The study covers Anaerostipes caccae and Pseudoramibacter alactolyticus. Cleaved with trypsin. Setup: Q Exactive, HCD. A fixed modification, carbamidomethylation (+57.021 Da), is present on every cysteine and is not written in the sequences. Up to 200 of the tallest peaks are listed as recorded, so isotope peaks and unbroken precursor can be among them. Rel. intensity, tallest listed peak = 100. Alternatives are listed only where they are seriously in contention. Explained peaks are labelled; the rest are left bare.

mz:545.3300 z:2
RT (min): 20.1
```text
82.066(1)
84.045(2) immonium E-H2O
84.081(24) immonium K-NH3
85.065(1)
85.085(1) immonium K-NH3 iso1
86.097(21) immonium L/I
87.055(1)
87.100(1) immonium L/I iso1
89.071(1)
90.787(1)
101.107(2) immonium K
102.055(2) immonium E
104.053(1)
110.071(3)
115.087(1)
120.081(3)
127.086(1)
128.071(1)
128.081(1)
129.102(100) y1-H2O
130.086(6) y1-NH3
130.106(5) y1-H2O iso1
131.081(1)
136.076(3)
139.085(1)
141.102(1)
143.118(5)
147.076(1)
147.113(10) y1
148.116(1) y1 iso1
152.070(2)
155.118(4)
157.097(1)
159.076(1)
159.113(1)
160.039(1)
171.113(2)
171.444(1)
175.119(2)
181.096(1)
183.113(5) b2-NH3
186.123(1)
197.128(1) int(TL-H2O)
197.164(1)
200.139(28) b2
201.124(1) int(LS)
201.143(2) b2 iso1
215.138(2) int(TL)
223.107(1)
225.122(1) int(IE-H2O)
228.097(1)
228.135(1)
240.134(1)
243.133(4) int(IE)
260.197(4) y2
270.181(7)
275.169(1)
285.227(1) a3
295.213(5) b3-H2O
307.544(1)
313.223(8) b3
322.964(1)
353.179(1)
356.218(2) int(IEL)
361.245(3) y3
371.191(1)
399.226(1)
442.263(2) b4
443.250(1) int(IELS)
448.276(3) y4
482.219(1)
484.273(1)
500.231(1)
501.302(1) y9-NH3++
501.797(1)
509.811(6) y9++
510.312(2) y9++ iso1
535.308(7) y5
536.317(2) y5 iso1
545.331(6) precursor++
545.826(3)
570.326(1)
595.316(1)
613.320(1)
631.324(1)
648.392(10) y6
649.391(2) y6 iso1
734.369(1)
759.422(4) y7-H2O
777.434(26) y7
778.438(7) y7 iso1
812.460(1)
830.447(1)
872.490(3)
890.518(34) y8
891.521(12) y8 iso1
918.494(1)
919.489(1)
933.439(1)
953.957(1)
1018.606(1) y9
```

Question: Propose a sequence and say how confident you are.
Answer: AKIELSSTLK
Probability: 99%
Alternative assignments: n/a

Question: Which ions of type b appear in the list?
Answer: b2, b3 and b4.

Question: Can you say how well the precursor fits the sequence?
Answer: Error in ppm: +1.2 (calculated m/z 545.3293).